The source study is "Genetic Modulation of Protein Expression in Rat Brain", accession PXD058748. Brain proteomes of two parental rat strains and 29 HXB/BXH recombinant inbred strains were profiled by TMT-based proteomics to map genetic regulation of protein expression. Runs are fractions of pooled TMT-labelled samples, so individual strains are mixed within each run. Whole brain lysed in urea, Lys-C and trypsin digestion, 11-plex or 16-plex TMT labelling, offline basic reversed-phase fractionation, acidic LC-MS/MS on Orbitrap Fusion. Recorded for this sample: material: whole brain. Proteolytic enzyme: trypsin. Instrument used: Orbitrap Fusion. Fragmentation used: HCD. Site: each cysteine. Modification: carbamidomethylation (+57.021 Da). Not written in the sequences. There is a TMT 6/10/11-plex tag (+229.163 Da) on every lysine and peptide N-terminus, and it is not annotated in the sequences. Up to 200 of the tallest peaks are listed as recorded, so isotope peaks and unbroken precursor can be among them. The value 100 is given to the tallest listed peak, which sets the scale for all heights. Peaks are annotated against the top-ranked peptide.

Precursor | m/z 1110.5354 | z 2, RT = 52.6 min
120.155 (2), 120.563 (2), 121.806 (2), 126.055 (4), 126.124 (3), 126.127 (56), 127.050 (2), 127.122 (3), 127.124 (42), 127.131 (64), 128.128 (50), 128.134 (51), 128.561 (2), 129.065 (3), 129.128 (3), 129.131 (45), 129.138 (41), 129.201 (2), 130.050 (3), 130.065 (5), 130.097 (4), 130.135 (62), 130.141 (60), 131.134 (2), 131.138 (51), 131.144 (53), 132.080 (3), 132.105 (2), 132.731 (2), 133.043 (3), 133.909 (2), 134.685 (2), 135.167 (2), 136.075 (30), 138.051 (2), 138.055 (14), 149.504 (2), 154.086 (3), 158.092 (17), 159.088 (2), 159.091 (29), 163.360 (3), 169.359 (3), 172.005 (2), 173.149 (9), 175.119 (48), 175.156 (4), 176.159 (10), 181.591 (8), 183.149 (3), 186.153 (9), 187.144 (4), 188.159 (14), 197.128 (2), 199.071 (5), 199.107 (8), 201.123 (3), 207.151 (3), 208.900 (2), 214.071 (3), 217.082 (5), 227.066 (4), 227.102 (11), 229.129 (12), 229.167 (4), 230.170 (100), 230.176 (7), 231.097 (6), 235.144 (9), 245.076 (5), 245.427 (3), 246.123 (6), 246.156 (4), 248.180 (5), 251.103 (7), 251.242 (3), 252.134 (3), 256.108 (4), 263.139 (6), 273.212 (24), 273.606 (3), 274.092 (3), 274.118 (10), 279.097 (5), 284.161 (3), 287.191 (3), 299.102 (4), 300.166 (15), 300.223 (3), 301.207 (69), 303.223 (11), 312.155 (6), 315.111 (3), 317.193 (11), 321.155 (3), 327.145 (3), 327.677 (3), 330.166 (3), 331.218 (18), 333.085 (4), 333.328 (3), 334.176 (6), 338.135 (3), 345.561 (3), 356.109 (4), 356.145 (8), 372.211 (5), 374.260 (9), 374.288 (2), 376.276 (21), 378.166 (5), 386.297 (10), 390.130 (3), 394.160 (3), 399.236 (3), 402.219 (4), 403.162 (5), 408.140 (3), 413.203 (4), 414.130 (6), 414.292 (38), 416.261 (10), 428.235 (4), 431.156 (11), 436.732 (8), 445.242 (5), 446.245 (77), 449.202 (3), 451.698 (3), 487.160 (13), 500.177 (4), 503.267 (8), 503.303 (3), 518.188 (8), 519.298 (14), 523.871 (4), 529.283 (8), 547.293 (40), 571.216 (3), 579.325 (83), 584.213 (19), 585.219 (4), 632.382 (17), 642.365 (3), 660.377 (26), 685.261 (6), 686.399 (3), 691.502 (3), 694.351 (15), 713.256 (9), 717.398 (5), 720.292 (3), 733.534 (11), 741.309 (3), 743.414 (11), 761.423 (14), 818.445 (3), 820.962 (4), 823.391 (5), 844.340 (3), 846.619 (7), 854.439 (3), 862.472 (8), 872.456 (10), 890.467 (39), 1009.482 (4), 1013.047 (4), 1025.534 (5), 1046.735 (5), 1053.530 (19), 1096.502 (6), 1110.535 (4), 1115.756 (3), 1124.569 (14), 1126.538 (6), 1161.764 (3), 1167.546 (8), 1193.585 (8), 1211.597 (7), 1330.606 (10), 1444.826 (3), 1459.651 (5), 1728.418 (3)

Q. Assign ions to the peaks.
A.
* 175.119 = y1
* 246.156 = y2
* 317.193 = y3
* 416.261 = y4
* 579.325 = y5
* 694.351 = y6
* 823.391 = y7
* 1009.482 = y8
* 1096.502 = y9
* 1167.546 = y10
* 1330.606 = y11
* 1459.651 = y12
* 331.218 = b1
* 446.245 = b2
* 547.293 = b3
* 660.377 = b4
* 761.423 = b5
* 890.467 = b6
* 1053.530 = b7
* 1124.569 = b8
* 1211.597 = b9
* 158.092 = y1-NH3
* 229.129 = y2-NH3
* 300.166 = y3-NH3
* 399.236 = y4-NH3
* 428.235 = b2-H2O
* 529.283 = b3-H2O
* 642.365 = b4-H2O
* 743.414 = b5-H2O
* 872.456 = b6-H2O
* 1193.585 = b9-H2O
* 303.223 = a1
* 519.298 = a3
* 632.382 = a4
* 862.472 = a6
* 1025.534 = a7
* 1110.535 = prec^2
* 199.071 = internal-DT-H2O
* 217.082 = internal-DT
* 227.066 = internal-ED-H2O
* 231.097 = internal-TE
* 235.144 = internal-YV-CO
* 245.076 = internal-ED
* 246.123 = internal-SW-CO
* 251.103 = internal-DY-CO
* 256.108 = internal-SW-H2O
* 263.139 = internal-YV
* 274.118 = internal-SW
* 279.097 = internal-DY
* 312.155 = internal-DTL-H2O
* 330.166 = internal-DTL
* 334.176 = internal-YVA
* 378.166 = internal-DYV
* 390.130 = internal-EDY-H2O
* 394.160 = internal-TEY
* 403.162 = internal-SWE
* 408.140 = internal-EDY
* 431.156 = internal-WED
* 449.202 = internal-DYVA
* 518.188 = internal-SWED
* 136.075 = Imm-Y
* 159.091 = Imm-W
* 230.170 = whole tag
* 126.124 = tag reporter
* 126.127 = tag reporter
* 127.122 = tag reporter
* 127.124 = tag reporter
* 127.131 = tag reporter
* 128.128 = tag reporter
* 128.134 = tag reporter
* 129.128 = tag reporter
* 129.131 = tag reporter
* 129.138 = tag reporter
* 130.135 = tag reporter
* 130.141 = tag reporter
* 131.134 = tag reporter
* 131.138 = tag reporter
* 131.144 = tag reporter

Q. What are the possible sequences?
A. TDTLTEYASWEDYVAAR
Confidence: 99%

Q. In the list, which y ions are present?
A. y1, y2, y3, y4, y5, y6, y7, y8, y9, y10, y11 and y12.